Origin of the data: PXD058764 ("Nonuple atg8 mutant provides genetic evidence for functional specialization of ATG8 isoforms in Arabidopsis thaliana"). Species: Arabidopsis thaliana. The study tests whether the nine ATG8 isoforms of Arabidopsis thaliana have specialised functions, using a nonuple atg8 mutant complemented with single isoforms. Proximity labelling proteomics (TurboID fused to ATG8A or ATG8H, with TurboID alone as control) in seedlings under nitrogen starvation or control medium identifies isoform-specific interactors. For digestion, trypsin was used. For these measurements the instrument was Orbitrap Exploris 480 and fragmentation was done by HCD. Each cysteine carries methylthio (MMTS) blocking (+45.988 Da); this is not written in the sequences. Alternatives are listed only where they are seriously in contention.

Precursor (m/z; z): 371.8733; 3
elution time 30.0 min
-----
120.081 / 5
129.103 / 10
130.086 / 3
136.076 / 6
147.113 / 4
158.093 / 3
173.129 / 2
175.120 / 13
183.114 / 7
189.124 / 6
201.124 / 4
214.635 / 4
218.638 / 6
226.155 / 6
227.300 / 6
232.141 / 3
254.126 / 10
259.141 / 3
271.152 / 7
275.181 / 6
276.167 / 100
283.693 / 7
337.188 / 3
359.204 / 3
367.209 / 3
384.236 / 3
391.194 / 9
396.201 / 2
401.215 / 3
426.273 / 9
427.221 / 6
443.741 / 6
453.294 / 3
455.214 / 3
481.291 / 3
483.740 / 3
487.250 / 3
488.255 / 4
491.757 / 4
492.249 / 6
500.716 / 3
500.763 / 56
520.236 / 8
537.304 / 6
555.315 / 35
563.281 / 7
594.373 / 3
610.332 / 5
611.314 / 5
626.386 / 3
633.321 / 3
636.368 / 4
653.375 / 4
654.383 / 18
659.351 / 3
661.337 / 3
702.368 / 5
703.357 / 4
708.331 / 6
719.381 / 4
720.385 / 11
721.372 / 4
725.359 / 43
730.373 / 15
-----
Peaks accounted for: 175.120 (y1); 276.167 (y2); 391.194 (y3); 520.236 (y4); 633.321 (y5); 730.373 (y6); 443.741 (y7 2+); 500.763 (y8 2+); 384.236 (b3); 481.291 (b4); 594.373 (b5); 158.093 (y1-NH3); 259.141 (y2-NH3); 491.757 (y8-H2O 2+); 492.249 (y8-NH3 2+); 367.209 (b3-NH3); 232.141 (b4-H2O 2+); 453.294 (a4); 271.152 (internal-NR); 455.214 (internal-PLED)
Peptide call: LNRPLEDTR, probability 0.99
Calculated monoisotopic mass: 1112.5938 Da | Precursor mass error: +3.8 ppm | Share of listed intensity explained: 46% | Backbone bonds with an ion: 8 of 8 | Precursor neutral mass: 1112.598 Da